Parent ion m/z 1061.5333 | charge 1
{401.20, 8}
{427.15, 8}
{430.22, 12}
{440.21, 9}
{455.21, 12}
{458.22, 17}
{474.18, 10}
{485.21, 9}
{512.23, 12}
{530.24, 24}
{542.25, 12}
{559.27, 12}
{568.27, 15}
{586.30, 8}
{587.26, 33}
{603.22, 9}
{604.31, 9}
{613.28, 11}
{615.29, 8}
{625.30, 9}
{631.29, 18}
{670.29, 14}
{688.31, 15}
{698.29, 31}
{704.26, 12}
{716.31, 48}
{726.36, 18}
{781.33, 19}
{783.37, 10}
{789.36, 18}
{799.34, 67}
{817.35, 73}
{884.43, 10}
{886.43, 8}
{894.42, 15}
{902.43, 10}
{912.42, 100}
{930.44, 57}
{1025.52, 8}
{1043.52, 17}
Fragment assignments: 604.31 -> y5+, 458.22 -> b5+, 587.26 -> b6+, 716.31 -> b7+, 817.35 -> b8+, 930.44 -> b9+, 586.30 -> y5-H2O+, 440.21 -> b5-H2O+, 698.29 -> b7-H2O+, 799.34 -> b8-H2O+, 912.42 -> b9-H2O+, 430.22 -> a5+, 559.27 -> a6+, 688.31 -> a7+, 789.36 -> a8+, 902.43 -> a9+, 1043.52 -> precursor-H2O+, 401.20 -> internal ETGI
Potential peptides:
1. GETGIEETIL [very high]
Chemical formula: C45H76N10O19
Error: -2.6 ppm
Explained intensity: 67%
Backbone bonds with an ion: 5 of 9
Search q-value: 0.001
Protein: Ubiquitin carboxyl-terminal hydrolase 9X (USP9X, Q93008)
Protein positions: 1418-1427
Taxon: Homo sapiens

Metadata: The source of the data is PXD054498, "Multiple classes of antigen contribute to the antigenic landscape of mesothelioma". Source organism: Homo sapiens. Conditions of this sample: material: pleural effusion cells; clinical group: epithelioid malignant pleural mesothelioma; extract: HLA class I peptides (W6/32 immunoprecipitation). Undigested sample; no protease applied. Mass spectrometer used: Bruker Daltonics timsTOF series.